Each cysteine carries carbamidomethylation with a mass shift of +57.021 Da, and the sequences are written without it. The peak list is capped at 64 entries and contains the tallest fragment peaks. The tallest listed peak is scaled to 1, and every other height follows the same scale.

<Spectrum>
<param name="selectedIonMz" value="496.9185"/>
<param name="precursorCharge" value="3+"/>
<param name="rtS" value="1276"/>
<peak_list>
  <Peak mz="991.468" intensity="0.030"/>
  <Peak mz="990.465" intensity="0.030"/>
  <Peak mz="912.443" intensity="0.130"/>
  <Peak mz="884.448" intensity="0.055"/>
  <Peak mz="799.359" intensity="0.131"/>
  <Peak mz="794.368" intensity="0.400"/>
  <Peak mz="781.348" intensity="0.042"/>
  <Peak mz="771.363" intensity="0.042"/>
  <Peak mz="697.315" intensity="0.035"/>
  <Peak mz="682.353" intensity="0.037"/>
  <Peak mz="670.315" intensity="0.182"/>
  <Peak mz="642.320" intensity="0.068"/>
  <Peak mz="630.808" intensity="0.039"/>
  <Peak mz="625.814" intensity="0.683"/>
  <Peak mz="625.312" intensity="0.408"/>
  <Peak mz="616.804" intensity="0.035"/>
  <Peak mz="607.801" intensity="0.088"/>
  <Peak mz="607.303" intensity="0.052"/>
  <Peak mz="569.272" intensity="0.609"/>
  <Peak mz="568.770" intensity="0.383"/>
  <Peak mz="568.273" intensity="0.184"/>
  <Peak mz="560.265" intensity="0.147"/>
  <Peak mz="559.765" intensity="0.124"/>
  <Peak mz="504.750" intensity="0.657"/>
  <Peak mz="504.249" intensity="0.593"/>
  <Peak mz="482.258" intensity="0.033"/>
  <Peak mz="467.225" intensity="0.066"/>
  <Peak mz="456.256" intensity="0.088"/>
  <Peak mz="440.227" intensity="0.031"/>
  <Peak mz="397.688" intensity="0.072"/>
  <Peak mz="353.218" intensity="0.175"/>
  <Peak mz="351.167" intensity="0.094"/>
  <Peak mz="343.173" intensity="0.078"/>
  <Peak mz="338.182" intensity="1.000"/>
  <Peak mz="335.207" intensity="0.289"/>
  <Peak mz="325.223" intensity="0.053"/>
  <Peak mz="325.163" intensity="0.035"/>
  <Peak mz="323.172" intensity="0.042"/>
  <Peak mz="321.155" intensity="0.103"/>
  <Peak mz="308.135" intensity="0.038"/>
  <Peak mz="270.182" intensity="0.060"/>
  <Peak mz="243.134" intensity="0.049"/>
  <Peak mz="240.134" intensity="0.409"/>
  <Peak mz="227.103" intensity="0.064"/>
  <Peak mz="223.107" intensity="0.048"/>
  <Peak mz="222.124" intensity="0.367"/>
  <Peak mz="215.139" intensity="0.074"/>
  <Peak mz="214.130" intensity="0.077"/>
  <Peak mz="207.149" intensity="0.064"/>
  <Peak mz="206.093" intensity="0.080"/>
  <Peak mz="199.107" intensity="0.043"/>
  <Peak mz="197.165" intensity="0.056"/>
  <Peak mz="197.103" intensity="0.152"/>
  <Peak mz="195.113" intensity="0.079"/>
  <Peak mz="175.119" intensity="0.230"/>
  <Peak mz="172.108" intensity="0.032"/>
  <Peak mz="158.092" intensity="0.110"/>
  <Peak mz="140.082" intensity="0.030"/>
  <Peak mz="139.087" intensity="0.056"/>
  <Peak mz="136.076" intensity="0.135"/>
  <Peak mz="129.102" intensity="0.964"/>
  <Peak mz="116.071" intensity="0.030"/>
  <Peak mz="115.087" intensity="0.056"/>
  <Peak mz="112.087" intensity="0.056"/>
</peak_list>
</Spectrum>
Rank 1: [-17.0265]-QKLEGRPETEYR (secure)
Modifications: cyclisation to pyroglutamate on the N-terminus | Calculated monoisotopic mass: 1487.7369 Da | Mass error: -2.1 ppm | Matched intensity: 63% | Bond coverage: 9 of 11 | Taxon: Homo sapiens | Precursor neutral mass: 1487.734 Da
Explained peaks:
* 338.182 = y2
* 504.750 = y8^2+ isotope
* 504.249 = y8^2+
* 240.134 = b2
* 625.312 = y10^2+
* 794.368 = y6
* 568.770 = y9^2+
* 222.124 = b2-H2O
* 335.207 = b3-H2O
* 175.119 = y1
* 568.273 = y4
* 353.218 = b3
* 560.265 = y9-H2O^2+ isotope
* 136.076 = Y immonium
* 559.765 = y9-H2O^2+
* 158.092 = y1-NH3
* 321.155 = y2-NH3
* 456.256 = LEGR internal
* 343.173 = EGR internal
* 214.130 = GR internal
* 215.139 = LE-CO internal
* 397.688 = y6^2+
* 467.225 = y3
* 227.103 = PE internal
* 112.087 = R-NH3 immonium
* 325.223 = a3
* 243.134 = LE internal
* 223.107 = b2-NH3
* 199.107 = PE-CO internal
* 697.315 = y5
* 616.804 = y10-NH3^2+
* 325.163 = EGR-H2O internal
* 482.258 = b4
* 440.227 = EGRP internal
* 991.468 = y8-NH3 isotope
* 990.465 = y8-NH3

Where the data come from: Sample source (organism): Homo sapiens. Proteins were cut into peptides with trypsin. Fragmentation was carried out by HCD.